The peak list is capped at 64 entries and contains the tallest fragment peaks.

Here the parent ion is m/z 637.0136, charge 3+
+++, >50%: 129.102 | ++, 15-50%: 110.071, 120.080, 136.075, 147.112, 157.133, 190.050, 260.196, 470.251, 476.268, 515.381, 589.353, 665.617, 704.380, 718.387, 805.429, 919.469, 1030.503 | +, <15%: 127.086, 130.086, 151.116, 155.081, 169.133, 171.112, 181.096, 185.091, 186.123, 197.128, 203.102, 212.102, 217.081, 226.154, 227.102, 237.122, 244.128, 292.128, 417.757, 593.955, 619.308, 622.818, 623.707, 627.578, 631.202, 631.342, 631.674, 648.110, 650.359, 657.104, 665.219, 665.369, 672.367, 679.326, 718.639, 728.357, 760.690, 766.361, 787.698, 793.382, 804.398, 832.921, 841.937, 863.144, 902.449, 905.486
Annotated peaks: 147.112 -> y1, 260.196 -> y2, 476.268 -> y4, 589.353 -> y5, 704.380 -> y6, 805.429 -> y7, 919.469 -> y8, 905.486 -> y15^2+, 129.102 -> y1-H2O, 130.086 -> y1-NH3, 902.449 -> y8-NH3, 1030.503 -> y9-NH3, 832.921 -> y14-NH3^2+, 631.342 -> precursor-NH3^3+, 136.075 -> immonium Y, 631.674 -> precursor-NH3^3+ isotope
Best candidate: VKKELTYQNTDLSEIK
Confidence: 99%
Modified residues: none
Molecular formula: C84H141N21O29
Monoisotopic mass: 1908.0204 Da
Precursor mass error: -0.8 ppm
Share of listed intensity explained: 43%
Backbone bonds with an ion: 8 of 15
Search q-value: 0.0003
From protein: Leucine-rich repeat flightless-interacting protein 1 (LRRFIP1, Q32MZ4)
Protein's organism: Homo sapiens
Observed mass: 1908.019 Da
Order not fixed by the main ion series: K2-Q8, S13-E14

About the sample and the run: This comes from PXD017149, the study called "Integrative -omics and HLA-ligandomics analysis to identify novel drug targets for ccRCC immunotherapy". The sample material stems from Homo sapiens. Recorded for this sample: material: tumor tissue; clinical group: clear cell renal cell carcinoma; extract: HLA class II peptides (Tü39 and L243 immunoprecipitation). Proteolytic digestion was not part of the sample preparation. Mass spectrometer LTQ Orbitrap, fragmentation HCD.